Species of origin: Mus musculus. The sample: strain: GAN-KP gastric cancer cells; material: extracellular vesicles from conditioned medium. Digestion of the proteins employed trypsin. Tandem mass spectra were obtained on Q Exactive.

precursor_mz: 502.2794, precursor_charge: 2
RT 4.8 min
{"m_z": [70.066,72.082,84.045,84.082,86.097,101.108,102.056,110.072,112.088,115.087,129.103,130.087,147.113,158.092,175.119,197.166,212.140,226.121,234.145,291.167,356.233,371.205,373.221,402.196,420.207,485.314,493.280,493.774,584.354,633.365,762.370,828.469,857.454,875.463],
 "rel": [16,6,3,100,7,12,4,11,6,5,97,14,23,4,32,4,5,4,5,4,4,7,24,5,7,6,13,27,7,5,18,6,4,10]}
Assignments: 84.045: immonium E-H2O, 84.082: immonium K-NH3, 86.097: immonium L/I, 101.108: a1, 102.056: immonium E, 112.088: immonium R-NH3, 129.103: y1-H2O, 130.087: y1-NH3, 147.113: y1, 234.145: y2, 291.167: y3, 402.196: y4-H2O, 420.207: y4, 493.280: p-H2O^2, 493.774: p-NH3^2, 584.354: b5, 762.370: y7, 857.454: b8, 875.463: y8
Peptide: KIARDEGSK
Match confidence: 0.99
PTMs: none; Elemental formula: C41H74N14O15; Theoretical neutral mass: 1002.5458 Da; Precursor error: -1.6 ppm; Explained intensity: 73%; Bond coverage: 6 of 8; Species: Mus musculus; Order taken from the database: A3-D5